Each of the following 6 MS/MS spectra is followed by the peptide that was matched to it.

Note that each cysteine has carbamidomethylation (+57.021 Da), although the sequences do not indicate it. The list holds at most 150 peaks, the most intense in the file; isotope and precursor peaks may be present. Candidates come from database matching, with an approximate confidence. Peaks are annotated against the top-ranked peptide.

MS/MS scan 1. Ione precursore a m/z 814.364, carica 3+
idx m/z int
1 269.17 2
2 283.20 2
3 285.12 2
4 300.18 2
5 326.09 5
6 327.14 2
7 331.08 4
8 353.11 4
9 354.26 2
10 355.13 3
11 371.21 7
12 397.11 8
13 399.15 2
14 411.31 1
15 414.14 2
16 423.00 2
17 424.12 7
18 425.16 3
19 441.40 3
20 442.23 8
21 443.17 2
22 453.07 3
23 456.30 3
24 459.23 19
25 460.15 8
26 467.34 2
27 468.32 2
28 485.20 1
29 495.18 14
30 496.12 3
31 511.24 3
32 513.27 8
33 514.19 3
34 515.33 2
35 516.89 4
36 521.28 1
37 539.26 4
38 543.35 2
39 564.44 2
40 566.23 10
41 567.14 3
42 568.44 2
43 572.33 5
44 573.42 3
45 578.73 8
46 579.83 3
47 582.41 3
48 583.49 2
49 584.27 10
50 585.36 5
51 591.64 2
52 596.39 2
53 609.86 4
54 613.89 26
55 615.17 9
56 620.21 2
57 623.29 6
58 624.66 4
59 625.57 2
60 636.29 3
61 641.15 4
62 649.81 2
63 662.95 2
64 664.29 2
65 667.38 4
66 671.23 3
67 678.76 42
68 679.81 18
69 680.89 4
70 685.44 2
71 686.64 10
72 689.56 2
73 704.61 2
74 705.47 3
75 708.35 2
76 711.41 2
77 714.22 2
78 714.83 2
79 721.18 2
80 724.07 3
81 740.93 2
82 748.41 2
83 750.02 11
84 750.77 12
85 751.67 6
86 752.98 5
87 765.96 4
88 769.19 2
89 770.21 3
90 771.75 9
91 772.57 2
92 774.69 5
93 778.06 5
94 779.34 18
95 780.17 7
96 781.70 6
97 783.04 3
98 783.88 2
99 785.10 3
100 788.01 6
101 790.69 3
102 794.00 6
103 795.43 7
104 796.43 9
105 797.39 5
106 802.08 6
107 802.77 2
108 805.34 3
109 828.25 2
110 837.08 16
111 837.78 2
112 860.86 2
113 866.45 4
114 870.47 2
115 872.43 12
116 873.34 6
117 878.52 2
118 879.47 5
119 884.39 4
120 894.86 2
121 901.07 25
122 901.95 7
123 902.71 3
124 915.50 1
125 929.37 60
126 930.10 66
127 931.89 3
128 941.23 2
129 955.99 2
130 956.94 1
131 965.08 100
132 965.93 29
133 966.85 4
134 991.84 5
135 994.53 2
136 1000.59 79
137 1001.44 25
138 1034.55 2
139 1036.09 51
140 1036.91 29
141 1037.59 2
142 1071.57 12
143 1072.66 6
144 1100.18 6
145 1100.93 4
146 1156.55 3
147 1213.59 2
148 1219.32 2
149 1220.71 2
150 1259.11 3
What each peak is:
b6	371.21
b7	442.23
b7 M+1	443.17
b8-H2O or y16-H2O+++	495.18
b8	513.27
b8 M+1	514.19
b9-H2O	566.23
b9-H2O M+1	567.14
y12++	578.73
b9	584.27
b9 M+1	585.36
b19++	678.76
y16++	750.77
y28+++	771.75
y17++	779.34
y18++	837.08
y19++	872.43
b13	884.39
y20++	901.07
y21++	929.37
y22++	965.08
y23++	1000.59
y24++	1036.09
y25++	1071.57
y12	1156.55
First choice: AGGGGAAAAGGADGGGDDAGGGAATNPERR
Estimated confidence: firm
Modifications: none

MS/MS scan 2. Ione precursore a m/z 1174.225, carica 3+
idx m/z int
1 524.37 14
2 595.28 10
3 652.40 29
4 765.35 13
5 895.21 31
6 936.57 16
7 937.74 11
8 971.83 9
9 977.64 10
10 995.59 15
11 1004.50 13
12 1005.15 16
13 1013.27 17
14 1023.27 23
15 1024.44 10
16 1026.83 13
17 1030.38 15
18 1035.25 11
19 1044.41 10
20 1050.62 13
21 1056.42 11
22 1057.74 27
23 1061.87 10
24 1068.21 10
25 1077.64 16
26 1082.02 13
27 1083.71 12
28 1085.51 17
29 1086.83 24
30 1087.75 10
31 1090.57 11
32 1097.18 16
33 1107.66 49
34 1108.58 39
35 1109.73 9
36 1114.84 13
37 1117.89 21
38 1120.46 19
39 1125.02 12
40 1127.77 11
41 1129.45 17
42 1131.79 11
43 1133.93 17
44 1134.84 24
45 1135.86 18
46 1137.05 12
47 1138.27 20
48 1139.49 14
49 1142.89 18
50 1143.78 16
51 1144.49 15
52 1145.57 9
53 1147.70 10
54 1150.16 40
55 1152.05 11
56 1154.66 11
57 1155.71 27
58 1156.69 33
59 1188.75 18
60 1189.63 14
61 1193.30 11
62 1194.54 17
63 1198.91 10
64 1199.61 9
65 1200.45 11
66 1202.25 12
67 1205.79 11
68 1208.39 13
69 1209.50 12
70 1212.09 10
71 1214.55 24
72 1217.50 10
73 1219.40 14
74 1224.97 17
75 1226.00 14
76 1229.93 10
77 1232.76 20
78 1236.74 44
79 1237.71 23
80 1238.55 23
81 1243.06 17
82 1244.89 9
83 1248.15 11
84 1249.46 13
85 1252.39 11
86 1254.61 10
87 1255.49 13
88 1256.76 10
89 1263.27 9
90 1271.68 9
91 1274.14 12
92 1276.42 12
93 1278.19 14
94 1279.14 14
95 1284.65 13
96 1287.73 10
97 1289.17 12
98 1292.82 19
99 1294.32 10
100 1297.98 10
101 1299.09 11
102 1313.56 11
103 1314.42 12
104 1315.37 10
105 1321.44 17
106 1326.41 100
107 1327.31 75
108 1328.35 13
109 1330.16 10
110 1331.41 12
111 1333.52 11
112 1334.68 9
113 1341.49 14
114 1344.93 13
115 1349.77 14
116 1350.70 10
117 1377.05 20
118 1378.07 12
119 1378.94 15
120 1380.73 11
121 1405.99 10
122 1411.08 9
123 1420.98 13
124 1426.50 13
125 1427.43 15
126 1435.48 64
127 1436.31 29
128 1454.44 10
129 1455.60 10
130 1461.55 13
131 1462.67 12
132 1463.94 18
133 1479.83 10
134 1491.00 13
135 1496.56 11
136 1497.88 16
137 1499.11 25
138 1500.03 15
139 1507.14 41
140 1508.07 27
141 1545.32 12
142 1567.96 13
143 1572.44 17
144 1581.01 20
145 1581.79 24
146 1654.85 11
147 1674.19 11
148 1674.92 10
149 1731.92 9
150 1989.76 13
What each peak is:
y3	524.37
y4	595.28
y5	652.40
y6	765.35
y8	936.57
y8 M+1	937.74
b17++	977.64
b18++	1013.27
y9	1050.62
b19++	1086.83
b10-NH3 or y10-NH3	1090.57
y10 or b10	1107.66
y20-H2O++	1150.16
y11	1236.74
y11 M+1	1237.71
y12	1349.77
y12 M+1	1350.70
b25++	1378.94
y25++	1420.98
b26++	1435.48
b27++	1463.94
y14	1567.96
b29++	1581.01
b30++	1674.19
First choice: LHNNTTPDDVPICEAYLAFLEGNGNIGAYWR
Estimated confidence: firm
Modifications: only the fixed ones

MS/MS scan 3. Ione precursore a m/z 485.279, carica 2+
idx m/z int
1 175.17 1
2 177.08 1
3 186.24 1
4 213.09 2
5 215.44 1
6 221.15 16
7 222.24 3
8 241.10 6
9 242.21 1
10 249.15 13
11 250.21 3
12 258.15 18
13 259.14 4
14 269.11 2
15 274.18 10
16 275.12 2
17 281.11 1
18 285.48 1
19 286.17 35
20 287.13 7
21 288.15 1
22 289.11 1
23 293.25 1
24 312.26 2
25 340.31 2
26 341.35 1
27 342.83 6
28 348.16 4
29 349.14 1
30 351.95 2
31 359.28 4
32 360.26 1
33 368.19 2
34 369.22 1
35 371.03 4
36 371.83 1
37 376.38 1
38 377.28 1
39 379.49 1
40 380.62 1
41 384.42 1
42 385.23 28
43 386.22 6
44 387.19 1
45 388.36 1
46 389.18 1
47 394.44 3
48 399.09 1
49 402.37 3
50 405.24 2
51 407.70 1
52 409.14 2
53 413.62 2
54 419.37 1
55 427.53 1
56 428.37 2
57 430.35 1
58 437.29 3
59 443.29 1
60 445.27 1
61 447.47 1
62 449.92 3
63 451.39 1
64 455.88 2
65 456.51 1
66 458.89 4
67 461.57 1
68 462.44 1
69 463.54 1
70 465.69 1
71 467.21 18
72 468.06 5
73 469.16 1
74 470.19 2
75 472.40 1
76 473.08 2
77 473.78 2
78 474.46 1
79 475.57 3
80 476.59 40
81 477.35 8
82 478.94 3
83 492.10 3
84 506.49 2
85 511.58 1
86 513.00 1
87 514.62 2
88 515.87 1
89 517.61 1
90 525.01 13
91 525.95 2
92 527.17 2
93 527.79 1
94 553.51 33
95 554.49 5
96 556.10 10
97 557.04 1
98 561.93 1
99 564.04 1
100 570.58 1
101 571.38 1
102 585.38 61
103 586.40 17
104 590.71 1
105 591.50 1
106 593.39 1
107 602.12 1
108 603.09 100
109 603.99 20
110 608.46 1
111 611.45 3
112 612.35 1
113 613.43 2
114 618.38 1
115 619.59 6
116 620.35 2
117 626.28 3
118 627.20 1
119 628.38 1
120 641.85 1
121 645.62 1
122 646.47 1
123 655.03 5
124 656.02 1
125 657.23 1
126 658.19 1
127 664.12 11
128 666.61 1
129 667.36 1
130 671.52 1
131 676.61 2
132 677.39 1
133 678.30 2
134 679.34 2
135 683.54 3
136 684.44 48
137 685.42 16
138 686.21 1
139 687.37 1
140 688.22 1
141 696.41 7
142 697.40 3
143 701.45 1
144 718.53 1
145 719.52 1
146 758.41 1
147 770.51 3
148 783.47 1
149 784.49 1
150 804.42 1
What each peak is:
a2	258.15
y2	274.18
b2	286.17
b3	385.23
b3 M+1	386.22
p-H2O++	476.59
y5	585.38
y5 M+1	586.40
b6-H2O	678.30
y6	684.44
y6 M+1	685.42
b6	696.41
b6 M+1	697.40
First choice: WVVPVDVR
Estimated confidence: good
Modifications: none

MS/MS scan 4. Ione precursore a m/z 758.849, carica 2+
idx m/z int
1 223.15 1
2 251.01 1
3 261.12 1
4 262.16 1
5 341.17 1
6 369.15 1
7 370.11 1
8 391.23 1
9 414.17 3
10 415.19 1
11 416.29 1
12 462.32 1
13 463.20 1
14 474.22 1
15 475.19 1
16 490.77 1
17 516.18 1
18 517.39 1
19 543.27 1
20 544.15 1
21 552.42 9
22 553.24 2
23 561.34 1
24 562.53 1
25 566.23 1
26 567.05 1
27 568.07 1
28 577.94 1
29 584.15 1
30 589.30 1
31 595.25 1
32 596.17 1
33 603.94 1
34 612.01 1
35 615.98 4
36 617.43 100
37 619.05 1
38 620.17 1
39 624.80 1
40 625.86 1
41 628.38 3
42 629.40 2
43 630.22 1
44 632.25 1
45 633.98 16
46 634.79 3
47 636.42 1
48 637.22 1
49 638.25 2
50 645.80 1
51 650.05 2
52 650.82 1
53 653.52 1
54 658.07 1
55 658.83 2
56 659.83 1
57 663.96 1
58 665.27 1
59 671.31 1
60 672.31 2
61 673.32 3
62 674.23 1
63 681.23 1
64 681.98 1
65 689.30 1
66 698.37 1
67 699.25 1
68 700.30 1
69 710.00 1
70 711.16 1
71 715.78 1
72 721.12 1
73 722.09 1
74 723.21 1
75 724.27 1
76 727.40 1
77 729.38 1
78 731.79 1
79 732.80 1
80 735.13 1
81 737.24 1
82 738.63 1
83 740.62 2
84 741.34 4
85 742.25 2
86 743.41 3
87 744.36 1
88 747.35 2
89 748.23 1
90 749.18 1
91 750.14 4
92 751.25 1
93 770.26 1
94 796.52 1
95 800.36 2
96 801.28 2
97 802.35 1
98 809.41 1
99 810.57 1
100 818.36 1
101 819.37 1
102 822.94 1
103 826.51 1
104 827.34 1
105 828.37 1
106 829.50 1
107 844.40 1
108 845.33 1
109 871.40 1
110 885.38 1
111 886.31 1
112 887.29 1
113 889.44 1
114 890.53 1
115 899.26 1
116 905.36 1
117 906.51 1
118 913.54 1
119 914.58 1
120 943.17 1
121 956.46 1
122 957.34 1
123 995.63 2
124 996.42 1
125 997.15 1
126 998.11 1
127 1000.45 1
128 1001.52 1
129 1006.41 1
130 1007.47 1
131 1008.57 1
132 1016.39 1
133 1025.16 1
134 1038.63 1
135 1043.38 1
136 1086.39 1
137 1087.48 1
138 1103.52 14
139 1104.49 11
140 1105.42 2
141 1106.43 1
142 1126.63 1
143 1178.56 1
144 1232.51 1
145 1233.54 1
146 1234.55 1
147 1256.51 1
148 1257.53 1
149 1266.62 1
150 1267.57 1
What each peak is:
b3	414.17
b3 M+1	415.19
y11++	552.42
y12++	633.98
y11	1103.52
y11 M+1	1104.49
First choice: SYYPTSADASNVNK
Estimated confidence: good
Modifications: none

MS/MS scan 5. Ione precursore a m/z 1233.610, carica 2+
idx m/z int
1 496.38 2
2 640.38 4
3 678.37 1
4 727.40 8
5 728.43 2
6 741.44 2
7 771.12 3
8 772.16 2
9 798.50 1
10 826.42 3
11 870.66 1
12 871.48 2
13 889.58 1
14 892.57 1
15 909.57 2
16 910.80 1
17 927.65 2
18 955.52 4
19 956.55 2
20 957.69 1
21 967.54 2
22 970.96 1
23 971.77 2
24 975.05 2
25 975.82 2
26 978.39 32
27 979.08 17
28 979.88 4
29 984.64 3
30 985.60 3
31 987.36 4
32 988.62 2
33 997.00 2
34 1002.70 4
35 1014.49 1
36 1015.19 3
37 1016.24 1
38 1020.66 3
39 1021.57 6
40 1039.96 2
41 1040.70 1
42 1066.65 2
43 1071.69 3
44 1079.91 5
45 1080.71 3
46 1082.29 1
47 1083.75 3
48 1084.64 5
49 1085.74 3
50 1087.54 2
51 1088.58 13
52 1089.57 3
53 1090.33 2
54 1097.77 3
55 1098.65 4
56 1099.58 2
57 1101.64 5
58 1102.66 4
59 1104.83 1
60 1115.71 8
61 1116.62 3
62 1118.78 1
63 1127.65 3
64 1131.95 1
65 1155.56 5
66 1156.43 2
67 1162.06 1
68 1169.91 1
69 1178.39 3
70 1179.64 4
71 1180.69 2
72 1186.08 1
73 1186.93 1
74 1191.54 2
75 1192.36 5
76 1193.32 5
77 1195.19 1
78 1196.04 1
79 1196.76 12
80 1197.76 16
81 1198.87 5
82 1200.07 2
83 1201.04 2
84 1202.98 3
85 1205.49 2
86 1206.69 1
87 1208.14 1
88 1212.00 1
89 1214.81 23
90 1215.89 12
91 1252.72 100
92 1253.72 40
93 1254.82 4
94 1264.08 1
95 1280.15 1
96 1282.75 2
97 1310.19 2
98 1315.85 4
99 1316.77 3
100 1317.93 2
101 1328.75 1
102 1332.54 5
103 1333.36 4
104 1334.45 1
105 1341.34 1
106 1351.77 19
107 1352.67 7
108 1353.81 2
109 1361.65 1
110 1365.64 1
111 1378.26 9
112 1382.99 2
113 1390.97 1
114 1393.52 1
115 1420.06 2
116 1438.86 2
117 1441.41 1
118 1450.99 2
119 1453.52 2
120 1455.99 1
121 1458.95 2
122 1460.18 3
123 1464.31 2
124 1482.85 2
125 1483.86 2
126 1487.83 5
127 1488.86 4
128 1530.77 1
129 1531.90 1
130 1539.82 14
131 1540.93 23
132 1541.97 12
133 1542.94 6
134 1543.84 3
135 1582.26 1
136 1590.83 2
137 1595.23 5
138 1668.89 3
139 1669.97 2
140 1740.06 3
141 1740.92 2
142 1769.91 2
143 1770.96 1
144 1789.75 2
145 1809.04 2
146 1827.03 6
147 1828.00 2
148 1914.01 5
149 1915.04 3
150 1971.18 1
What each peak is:
y6	640.38
y7	727.40
y7 M+1	728.43
b9	927.65
y9	955.52
y9 M+1	956.55
b10	984.64
y10	1084.64
y10 M+1	1085.74
b11-H2O	1097.77
b11-NH3	1098.65
b11-NH3 M+1	1099.58
b11	1115.71
b11 M+1	1116.62
y22++	1127.65
y11	1155.56
y11 M+1	1156.43
b12-H2O	1196.76
b12-NH3	1197.76
b12-NH3 M+1	1198.87
b12	1214.81
b12 M+1	1215.89
y12	1252.72
y12 M+1	1253.72
y13	1351.77
y13 M+1	1352.67
y14	1482.85
y15	1539.82
y16	1668.89
y16 M+1	1669.97
b17	1740.06
b17 M+1	1740.92
y17	1769.91
y17 M+1	1770.96
y19	1914.01
y19 M+1	1915.04
First choice: VILINSGTEGMVPAEEVSGSYTGR
Estimated confidence: firm
Modifications: none

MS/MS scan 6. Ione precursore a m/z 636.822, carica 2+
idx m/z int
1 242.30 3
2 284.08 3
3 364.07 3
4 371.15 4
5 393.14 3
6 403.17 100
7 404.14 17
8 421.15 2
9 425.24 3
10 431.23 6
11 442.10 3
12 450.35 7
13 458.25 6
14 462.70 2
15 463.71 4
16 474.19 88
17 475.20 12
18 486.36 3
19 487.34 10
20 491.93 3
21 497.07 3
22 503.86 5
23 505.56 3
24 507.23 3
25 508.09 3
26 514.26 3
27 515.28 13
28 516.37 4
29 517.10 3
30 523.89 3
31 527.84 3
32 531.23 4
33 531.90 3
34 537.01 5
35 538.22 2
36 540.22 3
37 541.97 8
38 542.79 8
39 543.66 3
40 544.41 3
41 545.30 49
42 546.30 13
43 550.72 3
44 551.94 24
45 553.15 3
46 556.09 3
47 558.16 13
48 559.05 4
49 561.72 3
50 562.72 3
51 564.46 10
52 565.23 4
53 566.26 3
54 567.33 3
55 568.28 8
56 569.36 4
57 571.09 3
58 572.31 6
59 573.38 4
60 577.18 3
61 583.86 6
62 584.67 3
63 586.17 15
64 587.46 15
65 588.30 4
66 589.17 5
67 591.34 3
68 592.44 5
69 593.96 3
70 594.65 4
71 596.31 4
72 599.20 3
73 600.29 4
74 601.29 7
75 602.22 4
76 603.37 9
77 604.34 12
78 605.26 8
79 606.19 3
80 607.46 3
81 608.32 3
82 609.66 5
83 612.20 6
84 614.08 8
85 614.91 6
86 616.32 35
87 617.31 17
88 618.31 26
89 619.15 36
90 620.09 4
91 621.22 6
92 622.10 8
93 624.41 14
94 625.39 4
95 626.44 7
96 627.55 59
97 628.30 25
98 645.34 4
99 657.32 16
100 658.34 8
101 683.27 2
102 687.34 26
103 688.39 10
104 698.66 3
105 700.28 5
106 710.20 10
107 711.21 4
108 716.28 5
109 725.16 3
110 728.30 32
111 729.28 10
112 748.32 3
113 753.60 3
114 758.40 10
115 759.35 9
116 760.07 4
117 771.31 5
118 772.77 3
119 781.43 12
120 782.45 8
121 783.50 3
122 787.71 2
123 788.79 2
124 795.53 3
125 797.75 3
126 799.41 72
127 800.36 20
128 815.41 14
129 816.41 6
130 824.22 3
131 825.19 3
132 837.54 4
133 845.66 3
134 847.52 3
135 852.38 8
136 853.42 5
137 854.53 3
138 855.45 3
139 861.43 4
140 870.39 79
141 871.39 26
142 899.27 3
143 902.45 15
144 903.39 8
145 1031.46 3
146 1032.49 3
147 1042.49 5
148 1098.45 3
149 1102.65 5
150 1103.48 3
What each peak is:
b4	371.15
y3	403.17
y3 M+1	404.14
b5	458.25
y4	474.19
y4 M+1	475.20
b6	515.28
y5	545.30
y5 M+1	546.30
y12++	551.94
b7-H2O	568.28
b7-H2O M+1	569.36
b7	586.17
y6	616.32
y6 M+1	617.31
p-H2O++	627.55
b8	657.32
b8 M+1	658.34
y7	687.34
y7 M+1	688.39
b9	728.30
b9 M+1	729.28
y8	758.40
b10-H2O	781.43
b10	799.41
b10 M+1	800.36
y9	815.41
y9 M+1	816.41
b11-H2O	852.38
b11-H2O M+1	853.42
b11	870.39
b11 M+1	871.39
y10	902.45
y10 M+1	903.39
y11	1031.46
b13	1098.45
First choice: AVAESGAAAAAPMR
Estimated confidence: firm
Modifications: none

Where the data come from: The sample was prepared from Chlamydomonas reinhardtii. Digested with trypsin. Fragment tolerance: 0.5 m/z.